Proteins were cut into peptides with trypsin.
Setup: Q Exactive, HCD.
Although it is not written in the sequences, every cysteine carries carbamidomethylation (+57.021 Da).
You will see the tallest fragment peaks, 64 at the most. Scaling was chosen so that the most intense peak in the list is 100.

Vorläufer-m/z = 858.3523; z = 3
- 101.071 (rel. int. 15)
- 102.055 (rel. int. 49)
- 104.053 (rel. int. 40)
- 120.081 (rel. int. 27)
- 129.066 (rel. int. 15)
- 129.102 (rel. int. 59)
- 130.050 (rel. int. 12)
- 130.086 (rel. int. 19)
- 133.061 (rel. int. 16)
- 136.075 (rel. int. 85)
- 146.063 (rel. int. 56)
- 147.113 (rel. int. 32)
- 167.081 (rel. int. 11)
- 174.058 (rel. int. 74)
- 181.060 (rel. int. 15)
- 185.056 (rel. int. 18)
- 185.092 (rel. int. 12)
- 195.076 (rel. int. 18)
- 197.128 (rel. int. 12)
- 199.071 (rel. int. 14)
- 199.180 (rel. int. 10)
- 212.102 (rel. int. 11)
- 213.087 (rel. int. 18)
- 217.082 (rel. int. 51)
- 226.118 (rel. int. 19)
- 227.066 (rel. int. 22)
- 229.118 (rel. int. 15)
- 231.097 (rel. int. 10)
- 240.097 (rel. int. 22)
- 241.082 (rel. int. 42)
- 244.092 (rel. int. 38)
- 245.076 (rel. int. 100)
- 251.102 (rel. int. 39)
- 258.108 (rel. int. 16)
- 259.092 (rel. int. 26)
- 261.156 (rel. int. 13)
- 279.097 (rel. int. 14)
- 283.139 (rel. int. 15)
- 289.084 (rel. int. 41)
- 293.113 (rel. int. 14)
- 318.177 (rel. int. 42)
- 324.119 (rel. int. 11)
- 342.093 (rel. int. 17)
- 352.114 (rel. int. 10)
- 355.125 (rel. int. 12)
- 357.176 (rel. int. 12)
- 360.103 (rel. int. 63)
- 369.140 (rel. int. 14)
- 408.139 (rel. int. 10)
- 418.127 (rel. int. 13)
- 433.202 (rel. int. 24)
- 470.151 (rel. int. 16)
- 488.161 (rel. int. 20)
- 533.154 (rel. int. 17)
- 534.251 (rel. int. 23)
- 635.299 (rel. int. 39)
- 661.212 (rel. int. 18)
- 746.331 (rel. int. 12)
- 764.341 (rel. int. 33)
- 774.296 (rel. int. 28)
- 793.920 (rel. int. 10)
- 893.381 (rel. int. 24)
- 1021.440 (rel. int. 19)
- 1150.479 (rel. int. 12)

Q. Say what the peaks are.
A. {"245.076": "int DE", "136.075": "imm Y", "174.058": "b1", "360.103": "int DED", "129.102": "y1-18", "146.063": "a1", "217.082": "int TD", "102.055": "imm E", "318.177": "y3", "241.082": "int EE-18", "289.084": "b2", "104.053": "imm M", "635.299": "y6", "251.102": "int DY-28", "244.092": "int DQ", "764.341": "y7", "147.113": "y1", "774.296": "b6", "259.092": "int EE", "433.202": "y4", "893.381": "y8", "534.251": "y5", "240.097": "int EQ-18", "227.066": "int DE-18", "488.161": "int DEDQ", "130.086": "y1-17", "1021.440": "y9", "661.212": "b5", "213.087": "int ET-18", "533.154": "b4", "342.093": "int DED-18", "258.108": "int EQ", "101.071": "imm Q", "229.118": "int LD", "279.097": "int DY", "293.113": "int YE", "199.071": "int TD-18", "261.156": "y2", "418.127": "b3", "1150.479": "y10", "746.331": "y7-18", "357.176": "int DQL", "231.097": "int ET", "408.139": "int DYE"}

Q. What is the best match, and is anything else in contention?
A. {"(ac)-MDEDQLLDYEEEQEETTDGNK": "confident"}

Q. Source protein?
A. RNA helicase (bma-hel-1, A0A0K0IYM5), residues 1 to 21.